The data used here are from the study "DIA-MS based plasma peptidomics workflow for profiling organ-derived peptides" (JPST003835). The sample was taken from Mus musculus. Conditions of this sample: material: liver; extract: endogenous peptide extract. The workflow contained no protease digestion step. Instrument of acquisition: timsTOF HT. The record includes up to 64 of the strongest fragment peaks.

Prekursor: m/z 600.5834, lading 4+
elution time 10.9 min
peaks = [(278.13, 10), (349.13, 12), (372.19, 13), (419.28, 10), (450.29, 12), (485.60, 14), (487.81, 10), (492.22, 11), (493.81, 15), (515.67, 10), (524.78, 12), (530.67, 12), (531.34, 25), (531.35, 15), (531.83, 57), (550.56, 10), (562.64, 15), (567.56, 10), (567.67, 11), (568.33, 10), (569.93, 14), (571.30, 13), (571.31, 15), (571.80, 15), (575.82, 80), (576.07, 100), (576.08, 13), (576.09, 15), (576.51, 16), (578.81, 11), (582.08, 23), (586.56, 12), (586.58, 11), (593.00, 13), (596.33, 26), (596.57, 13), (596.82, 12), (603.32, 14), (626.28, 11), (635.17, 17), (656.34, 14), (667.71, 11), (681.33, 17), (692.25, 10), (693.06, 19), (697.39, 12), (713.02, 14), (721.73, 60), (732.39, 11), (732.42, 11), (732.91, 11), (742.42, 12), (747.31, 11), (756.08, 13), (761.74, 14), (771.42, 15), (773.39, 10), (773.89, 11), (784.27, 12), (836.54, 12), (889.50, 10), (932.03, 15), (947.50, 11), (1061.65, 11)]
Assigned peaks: y7 at 836.54, y9 +PQ at 1061.65, y9^2 at 531.34, y16^2 at 932.03, y19^3 +SNV at 721.73, y20^4 +H at 575.82, b7 at 681.33, b14-18^2 at 773.39, precursor-17^4 at 596.33, y20^4+i at 576.07, b14-18^2+i at 773.89
Call: VHSNVSGQKYTHPQHIRKLLG
Match confidence: 0.90
Modified residues: none
Monoisotopic mass: 2398.2982 Da
Matched intensity: 34%
Backbone bonds with an ion: 6 of 20
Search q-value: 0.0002
Species: Mus musculus
Neutral mass: 2398.304 Da
Order not shown by the fragments: S3-V5, S6-G7, Q8-H12, P13-Q14, H15-G21